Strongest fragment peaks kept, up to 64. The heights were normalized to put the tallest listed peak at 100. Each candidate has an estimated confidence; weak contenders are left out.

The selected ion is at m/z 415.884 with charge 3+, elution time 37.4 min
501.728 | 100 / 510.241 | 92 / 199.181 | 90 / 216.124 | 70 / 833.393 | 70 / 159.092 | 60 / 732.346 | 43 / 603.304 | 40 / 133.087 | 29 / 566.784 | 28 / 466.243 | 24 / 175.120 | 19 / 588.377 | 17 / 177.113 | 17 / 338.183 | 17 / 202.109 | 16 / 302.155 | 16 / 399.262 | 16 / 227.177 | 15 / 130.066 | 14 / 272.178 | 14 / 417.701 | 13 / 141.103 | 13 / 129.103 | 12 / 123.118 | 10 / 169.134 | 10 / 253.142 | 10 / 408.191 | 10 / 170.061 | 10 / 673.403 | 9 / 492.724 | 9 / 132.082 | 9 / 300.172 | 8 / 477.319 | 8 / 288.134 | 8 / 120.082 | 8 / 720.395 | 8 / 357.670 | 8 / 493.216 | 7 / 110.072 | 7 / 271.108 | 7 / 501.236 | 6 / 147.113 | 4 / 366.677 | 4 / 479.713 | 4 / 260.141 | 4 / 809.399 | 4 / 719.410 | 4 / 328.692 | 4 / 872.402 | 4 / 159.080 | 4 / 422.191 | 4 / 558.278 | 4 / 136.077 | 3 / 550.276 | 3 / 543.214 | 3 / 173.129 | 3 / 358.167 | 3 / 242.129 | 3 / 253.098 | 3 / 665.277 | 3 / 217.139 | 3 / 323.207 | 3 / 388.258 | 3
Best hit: LLWTEHQYR
ID confidence: 0.99
Also possible: nothing close
Theoretical neutral mass: 1244.6302 Da
Protein match: SAM pointed domain-containing Ets transcription factor (SPDEF, O95238)
Organism: Homo sapiens
Precursor neutral mass: 1244.630 Da
Order taken from the database: none
What each peak is:
110.072	imm(H)
136.077	imm(Y)
159.092	imm(W)
175.120	y1
199.181	a2
227.177	b2
260.141	int WT-CO
272.178	int LW-CO
288.134	int WT
300.172	int LW
302.155	y4^2+
338.183	y2
357.670	y5-H2O^2+
358.167	y5-NH3^2+
366.677	y5^2+
408.191	y6-H2O^2+
466.243	y3
501.236	y7-H2O^2+
501.728	y7-NH3^2+
510.241	y7^2+
566.784	y8^2+
603.304	y4
732.346	y5
833.393	y6

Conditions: Sample from Homo sapiens. Fragmentation | HCD.